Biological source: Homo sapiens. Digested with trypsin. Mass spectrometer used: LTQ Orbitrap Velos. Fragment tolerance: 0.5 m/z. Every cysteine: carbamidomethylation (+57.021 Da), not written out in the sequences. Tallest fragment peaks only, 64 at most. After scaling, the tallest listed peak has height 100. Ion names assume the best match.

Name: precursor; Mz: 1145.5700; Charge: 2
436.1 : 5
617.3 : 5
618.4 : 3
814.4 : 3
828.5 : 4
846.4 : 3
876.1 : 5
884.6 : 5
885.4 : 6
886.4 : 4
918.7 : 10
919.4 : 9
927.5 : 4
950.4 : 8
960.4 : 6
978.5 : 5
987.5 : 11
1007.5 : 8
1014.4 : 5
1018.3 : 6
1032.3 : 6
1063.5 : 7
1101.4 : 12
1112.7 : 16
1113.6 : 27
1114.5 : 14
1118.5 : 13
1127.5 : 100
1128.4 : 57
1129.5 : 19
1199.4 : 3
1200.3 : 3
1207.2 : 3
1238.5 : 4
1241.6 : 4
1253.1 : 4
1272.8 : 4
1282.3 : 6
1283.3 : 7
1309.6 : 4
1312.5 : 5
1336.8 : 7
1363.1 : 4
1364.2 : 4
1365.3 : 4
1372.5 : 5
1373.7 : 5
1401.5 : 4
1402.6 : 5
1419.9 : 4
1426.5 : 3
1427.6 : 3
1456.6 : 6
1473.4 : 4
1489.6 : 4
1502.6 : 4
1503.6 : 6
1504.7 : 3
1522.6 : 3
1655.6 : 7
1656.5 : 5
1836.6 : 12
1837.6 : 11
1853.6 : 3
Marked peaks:
y(7): 814.4
y(8): 885.4
y(8) 13C: 886.4
y(9): 1014.4
y(11): 1241.6
y(13): 1502.6
Best hit: VEDMAELTCLNEASVLHNLK[Label:2H(4)] (prob. 0.75)
Measured neutral mass: 2289.125 Da